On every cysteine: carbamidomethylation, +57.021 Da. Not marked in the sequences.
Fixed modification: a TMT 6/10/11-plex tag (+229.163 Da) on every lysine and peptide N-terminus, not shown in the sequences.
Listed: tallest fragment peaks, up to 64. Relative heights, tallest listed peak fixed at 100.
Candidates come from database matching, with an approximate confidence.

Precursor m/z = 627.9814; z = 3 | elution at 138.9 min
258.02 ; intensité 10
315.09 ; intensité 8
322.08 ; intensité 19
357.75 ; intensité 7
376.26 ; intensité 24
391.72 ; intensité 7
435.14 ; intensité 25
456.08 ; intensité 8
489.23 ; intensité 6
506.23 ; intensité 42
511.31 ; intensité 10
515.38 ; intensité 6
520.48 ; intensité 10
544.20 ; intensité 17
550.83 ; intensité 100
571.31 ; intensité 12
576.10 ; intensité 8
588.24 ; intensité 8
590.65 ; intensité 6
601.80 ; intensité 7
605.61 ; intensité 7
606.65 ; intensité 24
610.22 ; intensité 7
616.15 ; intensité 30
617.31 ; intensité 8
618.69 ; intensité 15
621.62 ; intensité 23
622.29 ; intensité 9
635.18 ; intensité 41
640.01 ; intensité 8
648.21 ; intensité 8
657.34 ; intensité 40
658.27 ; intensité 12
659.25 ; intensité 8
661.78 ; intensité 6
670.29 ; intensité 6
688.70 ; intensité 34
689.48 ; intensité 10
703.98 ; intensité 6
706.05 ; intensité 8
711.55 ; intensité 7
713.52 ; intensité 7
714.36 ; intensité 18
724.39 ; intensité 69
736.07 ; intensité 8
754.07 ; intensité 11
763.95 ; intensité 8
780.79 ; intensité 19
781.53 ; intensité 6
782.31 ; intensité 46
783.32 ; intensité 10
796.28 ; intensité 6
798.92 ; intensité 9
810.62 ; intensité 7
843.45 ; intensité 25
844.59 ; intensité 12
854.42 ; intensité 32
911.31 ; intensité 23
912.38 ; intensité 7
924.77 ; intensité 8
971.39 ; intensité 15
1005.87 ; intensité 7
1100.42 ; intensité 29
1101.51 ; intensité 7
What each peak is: y2 +M[Oxidation]R (322.08), y3 +L (435.14), y4 +A (506.23), y5 +E (635.18), y6 +F (782.31), y6^2 (391.72), y7 +E (911.31), y7^2 (456.08), y8^2 +Q (520.48), b2 +WQ (544.20), b3 +I (657.34), b4 +G (714.36), b5 +E (843.45), b6 +Q (971.39), b7 +E (1100.42), b7^2 (550.83), b9^2 +FE (688.70), b10^2 +A (724.39), b11^2 +L (780.79), b12^2 +M[Oxidation] (854.42), y4-17 (489.23), y8-18^2 (511.31), precursor-18^3 (622.29), b3 13C (658.27), y6 13C (783.32), b5 13C (844.59), y7 13C (912.38), b7 13C (1101.51)
Top candidate: WQIGEQEFEALM[Oxidation]R - firm, 99%
Modified residues: oxidation on M12; Molecular formula: C81[13C]4H129N20[15N]O25S; Mass error: -3.7 ppm; Matched intensity: 66%; Bonds covered: 11 of 12; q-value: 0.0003; Species: Homo sapiens; Measured neutral mass: 1880.922 Da; Order taken from the database: W1-Q2

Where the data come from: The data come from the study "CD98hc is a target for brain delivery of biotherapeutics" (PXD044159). The analysed material came from Homo sapiens. Digestion was done with trypsin. Mass spectrometer Orbitrap Fusion, fragmentation CID. MS2 resolution: low (0.5 m/z tolerance).